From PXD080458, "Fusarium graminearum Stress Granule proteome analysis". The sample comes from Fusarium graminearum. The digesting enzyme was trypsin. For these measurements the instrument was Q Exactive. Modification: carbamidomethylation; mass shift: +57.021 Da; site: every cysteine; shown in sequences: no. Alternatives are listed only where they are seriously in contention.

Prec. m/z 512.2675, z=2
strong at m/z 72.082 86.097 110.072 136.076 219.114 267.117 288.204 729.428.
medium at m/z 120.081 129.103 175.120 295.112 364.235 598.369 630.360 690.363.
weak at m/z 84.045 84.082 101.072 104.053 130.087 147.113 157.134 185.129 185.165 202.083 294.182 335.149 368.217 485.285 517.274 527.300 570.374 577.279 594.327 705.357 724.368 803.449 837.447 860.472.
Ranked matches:
1) YMVINDLR, probability 99%
PTMs: none
Molecular formula: C45H74N12O13S
Monoisotopic mass: 1022.5219 Da
Intensity explained: 54%
Backbone bonds with an ion: 6 of 7
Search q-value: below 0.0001
Source protein: N-acetylglucosaminylphosphatidylinositol deacetylase (FUG_LOCUS133149, A0A4U9F868)
Organism: Gibberella zeae
Precursor neutral mass: 1022.520 Da
Peaks accounted for:
y1 175.12
y2 288.20
y4 517.27
y5 630.36
y6 729.43
y7 860.47
b2 295.11
a2 267.12
Imm-V 72.08
Imm-L/I 86.10
Imm-M 104.05
Imm-Y 136.08